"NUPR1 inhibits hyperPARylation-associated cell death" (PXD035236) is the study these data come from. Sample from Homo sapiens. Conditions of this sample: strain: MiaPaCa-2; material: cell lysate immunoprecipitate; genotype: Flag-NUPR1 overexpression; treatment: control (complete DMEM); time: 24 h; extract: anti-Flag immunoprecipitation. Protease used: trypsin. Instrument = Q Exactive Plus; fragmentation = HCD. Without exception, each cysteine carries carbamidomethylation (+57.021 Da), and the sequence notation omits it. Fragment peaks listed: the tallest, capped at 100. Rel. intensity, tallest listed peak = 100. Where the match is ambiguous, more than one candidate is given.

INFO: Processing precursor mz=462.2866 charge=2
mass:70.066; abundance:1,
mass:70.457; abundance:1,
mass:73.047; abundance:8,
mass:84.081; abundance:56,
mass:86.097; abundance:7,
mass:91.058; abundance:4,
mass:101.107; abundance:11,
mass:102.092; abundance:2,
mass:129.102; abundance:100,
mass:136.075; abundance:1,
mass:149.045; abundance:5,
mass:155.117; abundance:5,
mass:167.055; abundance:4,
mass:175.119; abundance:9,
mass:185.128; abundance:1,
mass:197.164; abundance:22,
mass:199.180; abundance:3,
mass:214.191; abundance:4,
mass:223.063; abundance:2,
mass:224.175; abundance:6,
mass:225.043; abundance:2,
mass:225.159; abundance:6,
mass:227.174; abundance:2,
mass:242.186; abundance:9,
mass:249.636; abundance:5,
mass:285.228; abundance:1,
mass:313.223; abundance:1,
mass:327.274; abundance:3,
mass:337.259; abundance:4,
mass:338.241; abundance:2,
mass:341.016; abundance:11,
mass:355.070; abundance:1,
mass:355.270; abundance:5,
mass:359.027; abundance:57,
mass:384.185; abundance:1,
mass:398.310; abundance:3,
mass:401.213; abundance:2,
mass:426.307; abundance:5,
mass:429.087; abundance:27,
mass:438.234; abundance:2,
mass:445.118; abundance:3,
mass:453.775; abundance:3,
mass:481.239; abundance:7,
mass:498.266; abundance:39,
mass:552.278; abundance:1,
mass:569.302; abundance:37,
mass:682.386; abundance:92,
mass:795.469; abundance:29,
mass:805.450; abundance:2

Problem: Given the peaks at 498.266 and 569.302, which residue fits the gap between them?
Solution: The gap comes to 71.036. The residue that fits is alanine (A), residue mass 71.037.

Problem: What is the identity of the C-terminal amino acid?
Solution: Arginine (R).

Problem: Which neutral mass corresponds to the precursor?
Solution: That works out to 922.559 Da: (m/z − 1.00728) × 2.

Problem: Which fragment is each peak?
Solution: 682.386 -> y6; 84.081 -> imm. K-17; 498.266 -> y4; 569.302 -> y5; 795.469 -> y7; 101.107 -> a1; 175.119 -> y1; 242.186 -> b2; 481.239 -> y4-17; 86.097 -> imm. L/I; 225.159 -> b2-17; 224.175 -> b2-18; 355.270 -> b3; 426.307 -> b4; 249.636 -> y4^2; 214.191 -> a2; 337.259 -> b3-18; 453.775 -> p-17^2; 398.310 -> a4; 327.274 -> a3; 199.180 -> int. II-28; 227.174 -> int. II; 401.213 -> y3; 338.241 -> b3-17; 185.128 -> int. IA; 70.066 -> imm. P; 552.278 -> y5-17; 384.185 -> y3-17

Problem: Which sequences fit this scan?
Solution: KIIAPPER [0.99]

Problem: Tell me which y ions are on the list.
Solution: y1, y3, y4, y5, y6 and y7.

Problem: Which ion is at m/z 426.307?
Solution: m/z 426.307 is assigned as b4, that is, the first 4 residues (KIIA), charge 1+.

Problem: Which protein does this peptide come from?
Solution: Actin, cytoplasmic 2 (ACTG1, P63261), residues 328 to 335; the same sequence is also encoded elsewhere (other genes: 6).